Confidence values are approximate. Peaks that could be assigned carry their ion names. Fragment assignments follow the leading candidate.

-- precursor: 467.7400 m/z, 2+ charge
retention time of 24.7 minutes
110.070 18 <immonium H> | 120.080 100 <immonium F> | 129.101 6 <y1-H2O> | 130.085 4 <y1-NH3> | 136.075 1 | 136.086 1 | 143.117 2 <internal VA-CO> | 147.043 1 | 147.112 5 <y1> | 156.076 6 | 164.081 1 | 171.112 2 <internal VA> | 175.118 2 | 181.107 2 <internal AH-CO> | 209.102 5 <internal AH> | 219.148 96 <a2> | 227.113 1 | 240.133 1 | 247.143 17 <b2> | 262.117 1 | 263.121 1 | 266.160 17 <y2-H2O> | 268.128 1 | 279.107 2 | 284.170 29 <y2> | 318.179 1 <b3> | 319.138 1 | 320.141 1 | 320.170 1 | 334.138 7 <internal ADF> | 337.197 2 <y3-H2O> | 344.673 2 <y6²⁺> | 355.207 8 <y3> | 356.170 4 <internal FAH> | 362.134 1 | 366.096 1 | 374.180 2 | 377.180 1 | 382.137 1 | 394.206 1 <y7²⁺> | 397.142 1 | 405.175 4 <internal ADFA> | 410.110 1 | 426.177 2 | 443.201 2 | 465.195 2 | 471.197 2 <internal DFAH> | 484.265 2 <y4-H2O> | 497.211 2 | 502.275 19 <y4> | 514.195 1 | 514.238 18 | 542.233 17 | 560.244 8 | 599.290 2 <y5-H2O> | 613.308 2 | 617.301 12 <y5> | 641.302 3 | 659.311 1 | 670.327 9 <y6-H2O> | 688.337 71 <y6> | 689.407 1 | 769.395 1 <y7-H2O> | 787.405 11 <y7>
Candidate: FVADFAHK, 99%
Mass error: -5.8 ppm
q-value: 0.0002
Protein: Transcriptional regulator (Fjoh_1848, A5FIU0)
Protein positions: 198-205
Order not shown by the fragments: none

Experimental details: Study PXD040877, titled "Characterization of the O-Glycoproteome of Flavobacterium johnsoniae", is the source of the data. Species sampled: Flavobacterium johnsoniae UW101. Recorded for this sample: strain: UW101; material: soluble fraction; extract: SDS-PAGE gel bands, trypsin digest. The peptides come from proteins digested with trypsin. MS/MS acquired on Orbitrap Fusion Lumos.